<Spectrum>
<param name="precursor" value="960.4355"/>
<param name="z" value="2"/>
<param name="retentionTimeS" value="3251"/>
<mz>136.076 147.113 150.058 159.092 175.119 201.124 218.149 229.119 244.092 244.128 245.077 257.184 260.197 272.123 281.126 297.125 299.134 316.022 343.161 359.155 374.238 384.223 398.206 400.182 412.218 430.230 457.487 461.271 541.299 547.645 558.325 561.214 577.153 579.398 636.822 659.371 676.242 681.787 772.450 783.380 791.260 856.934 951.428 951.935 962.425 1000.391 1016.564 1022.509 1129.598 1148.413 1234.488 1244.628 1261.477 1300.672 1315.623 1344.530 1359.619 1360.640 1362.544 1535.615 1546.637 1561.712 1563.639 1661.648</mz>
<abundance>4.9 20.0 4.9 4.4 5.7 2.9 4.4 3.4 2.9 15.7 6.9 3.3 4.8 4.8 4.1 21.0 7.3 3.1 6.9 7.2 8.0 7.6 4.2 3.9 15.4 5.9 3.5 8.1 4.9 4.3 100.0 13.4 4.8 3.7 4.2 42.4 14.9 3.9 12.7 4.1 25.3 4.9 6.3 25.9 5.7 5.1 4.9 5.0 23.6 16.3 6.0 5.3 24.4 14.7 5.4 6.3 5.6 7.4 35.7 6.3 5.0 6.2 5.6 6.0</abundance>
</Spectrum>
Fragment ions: y1+ 147.113, immonium W 159.092, b2+ 244.128, y2+ 260.197, PSN-H2O internal 281.126, PSN internal 299.134, b3+ 359.155, y3+ 374.238, TPSN internal 400.182, PSNI internal 412.218, y4+ 461.271, y5-NH3+ 541.299, y5+ 558.325, b5+ 561.214, y6+ 659.371, b6+ 676.242, y7+ 772.450, b7+ 791.260, prec-H2O++ 951.428, y11+ 1129.598, b11+ 1148.413, y12+ 1244.628, b13-H2O+ 1344.530, b13+ 1362.544, b15+ 1546.637, y15+ 1561.712
Putative peptide: KDDSDDDGGGWITPSNIK
Confidence: 0.99
Modified residues: none
Formula: C80H122N22O33
Precursor mass error: +1.0 ppm
Bond coverage: 12 of 17
Protein: RNA-binding protein NOB1 (NOB1, Q9ULX3)
Position in protein: 198-215
Species: Homo sapiens

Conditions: The specimen is from Homo sapiens. Experimental condition: strain: LoVo. Digestion of the proteins employed trypsin. Precursor fragmentation: HCD.